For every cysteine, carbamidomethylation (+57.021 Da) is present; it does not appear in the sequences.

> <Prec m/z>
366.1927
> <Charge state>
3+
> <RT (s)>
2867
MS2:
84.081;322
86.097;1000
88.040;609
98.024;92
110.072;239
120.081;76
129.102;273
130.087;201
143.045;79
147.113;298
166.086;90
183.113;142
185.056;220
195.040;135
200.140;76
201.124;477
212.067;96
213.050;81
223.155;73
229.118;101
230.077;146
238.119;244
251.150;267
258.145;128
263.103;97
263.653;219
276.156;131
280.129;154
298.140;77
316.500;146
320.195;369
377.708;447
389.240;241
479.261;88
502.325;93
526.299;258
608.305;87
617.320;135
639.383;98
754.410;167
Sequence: DNIDLHLEK
Estimated confidence: high
Modified residues: none | Chemical formula: C47H77N13O17 | Precursor mass error: +0.2 ppm | Backbone bonds with an ion: 7 of 8 | Protein: Exo-poly-alpha-D-galacturonosidase (PBR_0309, D8E084) | Residues: 97-105 | Organism: Segatella baroniae | Measured neutral mass: 1095.556 Da
Peaks accounted for: immonium K-NH3 = 84.081 | immonium L/I = 86.097 | a1+ = 88.040 | immonium H = 110.072 | y1-H2O+ = 129.102 | y1-NH3+ = 130.087 | y1+ = 147.113 | ID-CO internal = 201.124 | b2-H2O+ = 212.067 | b2-NH3+ = 213.050 | LH-CO internal = 223.155 | ID internal = 229.118 | b2+ = 230.077 | LH internal = 251.150 | y2-H2O+ = 258.145 | y4++ = 263.653 | y2+ = 276.156 | y5++ = 320.195 | y6++ = 377.708 | y3+ = 389.240 | IDLH internal = 479.261 | y4+ = 526.299 | y5+ = 639.383 | y6+ = 754.410

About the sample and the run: The sample was sourced from Segatella baroniae B14. Sample details: strain: B14; material: cells; medium: M2-B. Proteolysis: trypsin. Which instrument and fragmentation? Q Exactive HF and HCD.